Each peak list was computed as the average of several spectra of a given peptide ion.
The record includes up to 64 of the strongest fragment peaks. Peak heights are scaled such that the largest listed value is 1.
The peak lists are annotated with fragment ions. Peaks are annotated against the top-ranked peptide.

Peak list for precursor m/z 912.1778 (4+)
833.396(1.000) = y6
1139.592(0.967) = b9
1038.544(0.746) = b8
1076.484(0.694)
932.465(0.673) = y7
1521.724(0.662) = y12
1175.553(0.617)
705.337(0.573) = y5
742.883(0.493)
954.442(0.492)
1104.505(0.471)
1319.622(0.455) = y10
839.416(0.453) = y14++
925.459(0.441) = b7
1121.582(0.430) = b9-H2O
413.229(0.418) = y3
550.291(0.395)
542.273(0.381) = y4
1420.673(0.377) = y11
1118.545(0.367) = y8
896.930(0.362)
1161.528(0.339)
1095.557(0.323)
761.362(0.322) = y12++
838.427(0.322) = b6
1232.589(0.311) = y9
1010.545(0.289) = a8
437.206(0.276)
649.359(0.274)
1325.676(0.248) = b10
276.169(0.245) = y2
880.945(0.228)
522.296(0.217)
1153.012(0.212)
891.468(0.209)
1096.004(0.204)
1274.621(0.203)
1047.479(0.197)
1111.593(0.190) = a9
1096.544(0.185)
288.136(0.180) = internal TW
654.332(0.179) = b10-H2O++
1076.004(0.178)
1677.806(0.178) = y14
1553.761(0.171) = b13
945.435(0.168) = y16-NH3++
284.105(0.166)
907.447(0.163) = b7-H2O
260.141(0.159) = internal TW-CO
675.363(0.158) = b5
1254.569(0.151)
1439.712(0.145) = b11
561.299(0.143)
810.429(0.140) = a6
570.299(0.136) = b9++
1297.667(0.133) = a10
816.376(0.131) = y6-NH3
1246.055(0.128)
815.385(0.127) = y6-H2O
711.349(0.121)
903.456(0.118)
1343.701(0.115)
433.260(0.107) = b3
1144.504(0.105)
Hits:
  LYRQNYSLTWNGGWDNGVTTSNWVQYEHTR (99%)
Modified residues: none; Calculated mass: 3644.6821 Da; Explained intensity: 61%; Bonds covered: 21 of 29; Residues whose order the peaks leave open: L1-R3, Q4-N5, W14-N16, G17-V18, T29-R30

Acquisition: Material from Escherichia coli was analysed. The fragments were produced by HCD.